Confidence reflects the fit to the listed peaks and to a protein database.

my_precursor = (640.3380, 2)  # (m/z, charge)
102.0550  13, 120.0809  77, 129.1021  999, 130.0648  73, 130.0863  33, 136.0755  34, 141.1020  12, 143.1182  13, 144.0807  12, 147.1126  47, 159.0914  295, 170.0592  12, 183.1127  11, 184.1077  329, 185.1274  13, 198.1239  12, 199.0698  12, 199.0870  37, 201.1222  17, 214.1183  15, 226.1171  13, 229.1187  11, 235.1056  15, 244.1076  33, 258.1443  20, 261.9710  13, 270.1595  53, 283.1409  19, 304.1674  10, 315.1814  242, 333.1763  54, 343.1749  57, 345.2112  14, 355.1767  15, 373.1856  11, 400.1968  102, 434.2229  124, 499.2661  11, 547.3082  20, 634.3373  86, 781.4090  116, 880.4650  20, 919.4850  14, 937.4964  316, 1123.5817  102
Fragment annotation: {"147.1126": "y1", "333.1763": "y3", "434.2229": "y4", "547.3082": "y5", "634.3373": "y6", "781.4090": "y7", "937.4964": "y9", "1123.5817": "y10", "343.1749": "b2", "400.1968": "b3", "499.2661": "b4", "130.0863": "y1-NH3", "258.1443": "y2-H2O", "919.4850": "y9-H2O", "129.1021": "a1", "315.1814": "a2", "183.1127": "int SL-H2O", "201.1222": "int SL", "235.1056": "int FS", "244.1076": "int WG", "304.1674": "int GVF", "102.0550": "imm E", "120.0809": "imm F", "159.0914": "imm W"}
Ranking:
- (+57.02)-VWGVFSLTGEK	probable
PTMs: carbamidomethylation on the N-terminus | Formula: C60H90N14O17 | Precursor error: +0.5 ppm | Matched intensity: 79% | Protein: Aliphatic amidase (amiE, O25067) | Protein positions: 96-106 | Residues the ladder does not order: G9-E10

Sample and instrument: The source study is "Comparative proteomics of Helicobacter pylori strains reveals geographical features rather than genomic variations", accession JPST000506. Recorded for this sample: organism: Helicobacter pylori. Digestion was done with trypsin.